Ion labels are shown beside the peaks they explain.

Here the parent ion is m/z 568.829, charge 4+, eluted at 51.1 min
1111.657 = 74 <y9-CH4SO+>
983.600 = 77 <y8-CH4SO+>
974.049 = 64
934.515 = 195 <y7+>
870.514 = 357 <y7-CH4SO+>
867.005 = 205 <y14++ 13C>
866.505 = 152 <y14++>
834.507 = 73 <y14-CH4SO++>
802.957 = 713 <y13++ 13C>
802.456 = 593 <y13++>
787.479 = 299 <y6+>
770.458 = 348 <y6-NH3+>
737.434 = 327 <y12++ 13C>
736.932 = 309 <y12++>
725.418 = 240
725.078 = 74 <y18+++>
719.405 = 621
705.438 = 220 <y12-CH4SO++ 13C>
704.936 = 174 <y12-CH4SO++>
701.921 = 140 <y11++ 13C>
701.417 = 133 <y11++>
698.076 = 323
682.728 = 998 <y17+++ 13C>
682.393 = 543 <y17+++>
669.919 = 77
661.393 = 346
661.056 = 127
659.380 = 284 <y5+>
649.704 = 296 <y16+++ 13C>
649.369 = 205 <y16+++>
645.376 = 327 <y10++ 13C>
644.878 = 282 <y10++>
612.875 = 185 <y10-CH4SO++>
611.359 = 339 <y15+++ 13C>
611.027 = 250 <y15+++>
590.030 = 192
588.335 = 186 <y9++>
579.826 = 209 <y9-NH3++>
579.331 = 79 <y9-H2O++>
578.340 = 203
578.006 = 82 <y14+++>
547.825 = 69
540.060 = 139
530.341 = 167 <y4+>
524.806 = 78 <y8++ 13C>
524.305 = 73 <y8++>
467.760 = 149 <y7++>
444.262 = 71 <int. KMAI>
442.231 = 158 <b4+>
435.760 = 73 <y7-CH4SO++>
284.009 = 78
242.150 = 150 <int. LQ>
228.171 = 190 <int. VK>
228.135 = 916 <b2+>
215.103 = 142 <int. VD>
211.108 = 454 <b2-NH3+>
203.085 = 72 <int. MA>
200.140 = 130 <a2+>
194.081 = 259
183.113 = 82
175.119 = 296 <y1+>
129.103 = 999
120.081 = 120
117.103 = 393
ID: VQVDVKMAILQIM(ox)KELNKR
Probability correct: 99%
Formula: C99H178N28O28S2
Share of listed intensity explained: 73%
Cleavages seen: 16 of 18
Organism: Homo sapiens

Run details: The sample originates from Homo sapiens. enzyme=trypsin. Ions fragmented via HCD.